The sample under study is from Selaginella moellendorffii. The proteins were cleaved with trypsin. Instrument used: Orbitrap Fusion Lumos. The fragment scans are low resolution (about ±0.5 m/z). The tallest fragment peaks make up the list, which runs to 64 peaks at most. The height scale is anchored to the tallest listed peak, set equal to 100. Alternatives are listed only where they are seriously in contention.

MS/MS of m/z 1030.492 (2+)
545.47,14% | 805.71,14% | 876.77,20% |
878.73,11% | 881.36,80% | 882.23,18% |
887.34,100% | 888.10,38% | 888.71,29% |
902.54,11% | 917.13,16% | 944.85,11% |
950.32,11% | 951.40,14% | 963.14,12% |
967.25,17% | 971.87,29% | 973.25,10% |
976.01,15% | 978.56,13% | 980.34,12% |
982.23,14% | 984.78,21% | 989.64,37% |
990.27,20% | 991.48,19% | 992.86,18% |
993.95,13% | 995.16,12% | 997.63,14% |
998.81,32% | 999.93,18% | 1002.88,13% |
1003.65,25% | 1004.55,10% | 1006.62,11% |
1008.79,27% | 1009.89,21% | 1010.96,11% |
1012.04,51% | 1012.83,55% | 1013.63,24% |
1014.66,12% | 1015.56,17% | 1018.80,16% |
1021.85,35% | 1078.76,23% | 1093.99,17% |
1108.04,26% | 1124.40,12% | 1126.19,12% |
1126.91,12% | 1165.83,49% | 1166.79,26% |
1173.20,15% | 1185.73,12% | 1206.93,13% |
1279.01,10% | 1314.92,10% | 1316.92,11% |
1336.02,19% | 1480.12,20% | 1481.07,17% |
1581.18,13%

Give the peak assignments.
{"545.47": "y4", "805.71": "y6", "876.77": "y7", "1021.85": "parent-H2O++", "1078.76": "y9", "1165.83": "y10", "1279.01": "y11", "1336.02": "y12", "1480.12": "y14", "1481.07": "y14 M+1", "1581.18": "y15"}

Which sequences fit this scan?
QM(ox)GFTGSGISSDAFIEQIR
Posterior probability: 0.99
Other possibilities: none

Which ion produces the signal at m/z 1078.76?
Ion: y9. m/z: 1078.76. Corresponds to the last 9 residues (SDAFIEQIR), charge 1+.

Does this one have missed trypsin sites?
No site was missed.

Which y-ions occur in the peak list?
y4, y6, y7, y9, y10, y11, y12, y14 and y15.